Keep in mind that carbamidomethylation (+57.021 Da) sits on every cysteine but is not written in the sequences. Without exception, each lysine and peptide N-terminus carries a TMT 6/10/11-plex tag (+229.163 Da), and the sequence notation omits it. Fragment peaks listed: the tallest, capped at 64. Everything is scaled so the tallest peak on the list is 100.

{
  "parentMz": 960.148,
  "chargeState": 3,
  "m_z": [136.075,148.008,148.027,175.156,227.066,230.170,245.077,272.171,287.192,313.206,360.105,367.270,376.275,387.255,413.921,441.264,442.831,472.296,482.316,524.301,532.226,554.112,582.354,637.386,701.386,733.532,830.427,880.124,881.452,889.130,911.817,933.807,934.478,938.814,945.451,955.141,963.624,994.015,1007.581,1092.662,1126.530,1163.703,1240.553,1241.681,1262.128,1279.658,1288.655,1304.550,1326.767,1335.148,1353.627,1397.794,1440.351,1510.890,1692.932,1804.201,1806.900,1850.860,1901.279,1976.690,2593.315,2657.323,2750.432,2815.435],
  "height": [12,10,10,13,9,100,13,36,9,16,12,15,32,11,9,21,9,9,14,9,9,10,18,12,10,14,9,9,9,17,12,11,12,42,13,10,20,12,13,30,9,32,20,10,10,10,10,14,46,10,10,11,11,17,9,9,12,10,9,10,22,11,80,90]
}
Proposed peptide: M[Oxidation]QM[Oxidation]LEDEDDLAYAETEKK
Assignment confidence: 90%
Runners-up: none in contention
Protein: Cytoplasmic dynein 1 heavy chain 1 (Dync1h1, Q9JHU4)
Organism: Mus musculus
Fragment ions: 230.17 (tag ion); 1326.77 (y_7); 938.81 (parent-CH4SO+++); 376.28 (y_1); 1163.70 (y_6); 1092.66 (y_5); 441.26 (b_2-CH4SO); 963.62 (y_4); 582.35 (y_6++); 1510.89 (y_9); 367.27 (y_2++); 1304.55 (b_9-CH4SO); 733.53 (y_2); 482.32 (y_4++); 945.45 (b_6-CH4SO); 136.08 (imm Y); 360.11 (internal DED); 1397.79 (y_8); 701.39 (b_4-CH4SO); 830.43 (b_5-CH4SO)

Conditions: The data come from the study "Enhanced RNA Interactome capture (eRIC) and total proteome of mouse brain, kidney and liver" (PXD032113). The sample was prepared from Mus musculus. Cleaved with trypsin. Source instrument: Orbitrap Fusion Lumos.